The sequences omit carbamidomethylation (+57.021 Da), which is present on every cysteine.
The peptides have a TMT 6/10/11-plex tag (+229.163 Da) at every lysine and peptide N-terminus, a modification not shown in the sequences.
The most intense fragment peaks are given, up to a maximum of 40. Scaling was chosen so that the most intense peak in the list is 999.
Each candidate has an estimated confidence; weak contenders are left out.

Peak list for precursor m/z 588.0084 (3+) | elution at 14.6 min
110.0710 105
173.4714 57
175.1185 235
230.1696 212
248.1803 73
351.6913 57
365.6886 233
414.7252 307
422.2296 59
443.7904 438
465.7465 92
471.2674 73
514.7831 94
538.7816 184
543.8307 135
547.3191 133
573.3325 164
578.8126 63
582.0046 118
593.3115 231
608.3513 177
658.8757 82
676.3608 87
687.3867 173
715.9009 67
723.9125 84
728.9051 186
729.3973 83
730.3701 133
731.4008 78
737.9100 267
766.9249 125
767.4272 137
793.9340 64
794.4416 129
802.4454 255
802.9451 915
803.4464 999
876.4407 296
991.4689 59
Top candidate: ALKDAEETGTIR - very strong
Mods: only the fixed ones
Molecular formula: C70[13C]8H134N18[15N]2O25
Monoisotopic mass: 1761.0038 Da
Error: -0.2 ppm
Explained intensity: 37%
Taxon: Chaetomium thermophilum
Neutral mass: 1761.003 Da
Fragment assignments:
175.1185 y1
230.1696 intact tag
443.7904 b4^2+
543.8307 b6^2+
547.3191 y5
582.0046 p-H2O^3+
608.3513 b7^2+
658.8757 b8^2+
676.3608 y6
687.3867 b9^2+
728.9051 b10-H2O^2+
729.3973 b10-NH3^2+
731.4008 y11^2+
737.9100 b10^2+
876.4407 y8
991.4689 y9

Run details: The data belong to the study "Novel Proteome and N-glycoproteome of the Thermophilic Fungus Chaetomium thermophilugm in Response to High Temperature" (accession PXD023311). The sample comes from Thermochaetoides thermophila. The sample: strain: CGMCC 3.17990; material: mycelium; medium: CCM medium; time: 3 days growth; temperature: 30, 50 and 55 °C mixed in one TMT set; fraction: 12. Proteins were subjected to digestion with trypsin. Setup: Q Exactive Plus, HCD.